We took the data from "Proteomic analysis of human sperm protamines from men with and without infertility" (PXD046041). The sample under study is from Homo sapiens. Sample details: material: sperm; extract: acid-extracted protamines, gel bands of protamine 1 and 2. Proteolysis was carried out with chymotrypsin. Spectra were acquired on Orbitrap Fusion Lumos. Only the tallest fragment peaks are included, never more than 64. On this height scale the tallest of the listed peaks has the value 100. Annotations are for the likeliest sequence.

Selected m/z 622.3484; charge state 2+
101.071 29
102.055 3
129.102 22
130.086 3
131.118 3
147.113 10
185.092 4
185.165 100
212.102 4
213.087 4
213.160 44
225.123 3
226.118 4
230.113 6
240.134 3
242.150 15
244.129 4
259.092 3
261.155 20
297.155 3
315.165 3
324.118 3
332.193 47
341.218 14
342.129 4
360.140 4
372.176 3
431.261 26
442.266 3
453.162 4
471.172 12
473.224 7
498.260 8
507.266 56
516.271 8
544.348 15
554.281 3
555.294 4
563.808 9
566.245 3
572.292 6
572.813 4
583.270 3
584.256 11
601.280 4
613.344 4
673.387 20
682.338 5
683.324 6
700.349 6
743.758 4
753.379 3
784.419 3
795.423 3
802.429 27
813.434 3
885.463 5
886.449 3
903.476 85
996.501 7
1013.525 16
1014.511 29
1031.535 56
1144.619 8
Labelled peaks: Imm-Q (101.071), Imm-E (102.055), y(1)-18 (129.102), y(1)-17 (130.086), y(1) (147.113), a(2) (185.165), int QT-18 (212.102), b(2) (213.160), int QT (230.113), int LQ (242.150), y(2)-17 (244.129), int EE (259.092), y(2) (261.155), y(3)-17 (315.165), y(3) (332.193), b(3) (341.218), int TEE-18 (342.129), int TEE (360.140), int EEL (372.176), y(4) (431.261), b(4) (442.266), int TEEL (473.224), y(9)-18^2 (507.266), y(9)^2 (516.271), y(5) (544.348), b(5)-17 (554.281), y(10)-18^2 (563.808), y(10)^2 (572.813), prec-18^2 (613.344), y(6) (673.387), b(6)-18 (682.338), b(6)-17 (683.324), b(6) (700.349), y(7)-18 (784.419), b(7)-18 (795.423), y(7) (802.429), b(7) (813.434), y(8)-18 (885.463), y(8)-17 (886.449), y(8) (903.476), y(9)-18 (1013.525), y(9)-17 (1014.511), y(9) (1031.535), y(10) (1144.619)
Peptide call: VLQTEELVANK
Confidence in the match: 99%
PTMs: none
Explained intensity: 88%
Backbone bonds with an ion: 10 of 10
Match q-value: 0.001
Organism: Homo sapiens
Neutral mass: 1242.682 Da
Specificity: one end was not made by the enzyme
Residues whose order the peaks leave open: none